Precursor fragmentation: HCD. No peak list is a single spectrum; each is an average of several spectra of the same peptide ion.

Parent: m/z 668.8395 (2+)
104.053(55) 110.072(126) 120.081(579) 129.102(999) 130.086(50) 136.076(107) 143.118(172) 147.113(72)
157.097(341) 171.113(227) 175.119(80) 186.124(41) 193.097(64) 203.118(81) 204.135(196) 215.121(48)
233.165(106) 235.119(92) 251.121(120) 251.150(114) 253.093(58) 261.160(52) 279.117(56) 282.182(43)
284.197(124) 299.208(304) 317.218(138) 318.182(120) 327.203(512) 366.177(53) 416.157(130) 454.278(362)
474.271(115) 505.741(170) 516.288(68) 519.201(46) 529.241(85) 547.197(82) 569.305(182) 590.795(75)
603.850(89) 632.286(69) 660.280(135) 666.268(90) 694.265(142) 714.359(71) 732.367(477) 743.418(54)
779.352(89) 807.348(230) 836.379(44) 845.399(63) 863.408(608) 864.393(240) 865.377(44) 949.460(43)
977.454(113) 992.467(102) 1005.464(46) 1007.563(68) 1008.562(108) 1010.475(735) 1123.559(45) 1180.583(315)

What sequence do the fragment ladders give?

Precursor m/z 668.8395 at 2+ works out to 1335.664 Da neutral mass.

For the y series, read from the C-terminus and start from water plus a proton (19.018):
y1 147.113: +128.095 = K
y2 204.135: +57.022 = G
y3 317.218: +113.083 = L/I
y4 454.278: +137.060 = H
y5 569.305: +115.027 = D
y6 732.367: +163.062 = Y
y7 863.408: +131.041 = M
y8 1010.475: +147.067 = F
y9 1123.559: +113.084 = L/I
y10 1180.583: +57.024 = G
End of the y ladder to MH+: 156.09 = a gap, perhaps R, or G + V

Reading from the N-terminal end, the b series starts at a proton (1.007):
b? 157.097: +156.090 = a gap, perhaps R, or G + V
b? 327.203: +170.106 = a gap, perhaps A + V, or G + L/I
b? 474.271: +147.068 = F

Partial sequence: [gap 156.090]GLFMYDHLGK. Read L as L or I.

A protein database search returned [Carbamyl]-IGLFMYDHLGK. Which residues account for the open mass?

[Carbamyl]-I accounts for the 156.090 gap (calc. 156.090).
Peptide mass: 1335.665 Da (calculated).

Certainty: 99%
Peak assignments: y1 147.11 | y2 204.14 | y3 317.22 | y4 454.28 | y5 569.31 | y6 732.37 | y7 863.41 | y8 1010.48 | y8 2+ 505.74 | y9 1123.56 | y10 1180.58 | y10 2+ 590.80 | b1 157.10 | b3 327.20 | b4 474.27 | y1-NH3 130.09 | y6-H2O 714.36 | y7-H2O 845.40 | y8-H2O 992.47 | a1 129.10 | a2 186.12 | a3 299.21 | GL-CO internal 143.12 | GL internal 171.11 | LF-CO internal 233.17 | FM-CO internal 251.12 | HL internal 251.15 | DH internal 253.09 | LF internal 261.16 | FM internal 279.12 | GLF internal 318.18 | DHL internal 366.18 | YDH internal 416.16 | YDHL internal 529.24 | MYDH internal 547.20 | immonium M 104.05 | immonium H 110.07 | immonium F 120.08 | immonium Y 136.08